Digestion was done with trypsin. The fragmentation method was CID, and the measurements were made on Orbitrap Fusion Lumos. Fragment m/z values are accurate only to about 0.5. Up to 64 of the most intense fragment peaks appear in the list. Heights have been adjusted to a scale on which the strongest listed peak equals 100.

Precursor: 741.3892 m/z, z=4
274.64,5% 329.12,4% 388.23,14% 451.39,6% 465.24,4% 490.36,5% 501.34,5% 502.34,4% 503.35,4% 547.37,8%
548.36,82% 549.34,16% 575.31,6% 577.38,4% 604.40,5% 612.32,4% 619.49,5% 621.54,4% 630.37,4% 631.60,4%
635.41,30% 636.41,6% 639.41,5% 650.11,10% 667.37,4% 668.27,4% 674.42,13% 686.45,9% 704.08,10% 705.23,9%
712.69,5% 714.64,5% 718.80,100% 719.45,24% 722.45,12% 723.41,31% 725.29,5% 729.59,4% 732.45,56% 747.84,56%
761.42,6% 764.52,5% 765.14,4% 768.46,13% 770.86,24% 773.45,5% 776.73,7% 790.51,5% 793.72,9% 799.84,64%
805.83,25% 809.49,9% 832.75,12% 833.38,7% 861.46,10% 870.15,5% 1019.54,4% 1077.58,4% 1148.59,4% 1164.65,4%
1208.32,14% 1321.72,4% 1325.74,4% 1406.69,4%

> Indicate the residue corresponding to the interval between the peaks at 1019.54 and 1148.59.
With a residue mass of 129.04, glutamate (E) matches the gap of 129.05.

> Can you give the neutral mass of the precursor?
With 1.00728 as the proton mass, (m/z − 1.00728) × 4 = 2961.528 Da.

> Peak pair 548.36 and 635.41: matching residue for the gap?
The gap is 87.05, which matches serine (S), residue mass 87.03.

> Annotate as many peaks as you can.
y1+ at 451.39, y2+ at 548.36, y3+ at 635.41, y4+ at 722.45, y5+ at 809.49, y6++ at 621.54, y7++ at 650.11, b3+ at 575.31, b4+ at 674.42, b5+ at 761.42, b7+ at 1019.54, b8+ at 1148.59, b9++ at 639.41, b10+ at 1406.69, b10++ at 704.08, b11++ at 768.46, b12++ at 832.75, b13++ at 861.46, b14++ at 1077.58, b16++ at 1164.65, b17++ at 1208.32, b9-H2O++ at 630.37, a3+ at 547.37, y2+ isotope at 549.34, y3+ isotope at 636.41

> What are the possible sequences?
(+304.21)-AQAVSEEEEEEEGK(+304.21)SSSPK(+304.21)
Confidence: 0.99

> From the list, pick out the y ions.
y1, y2, y3, y4, y5, y6 and y7.

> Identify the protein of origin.
ATP-dependent RNA helicase DDX24 (DDX24, Q9GZR7), residues 78 to 96.

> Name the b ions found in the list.
b3, b4, b5, b7, b8, b9, b10, b11, b12, b13, b14, b16 and b17.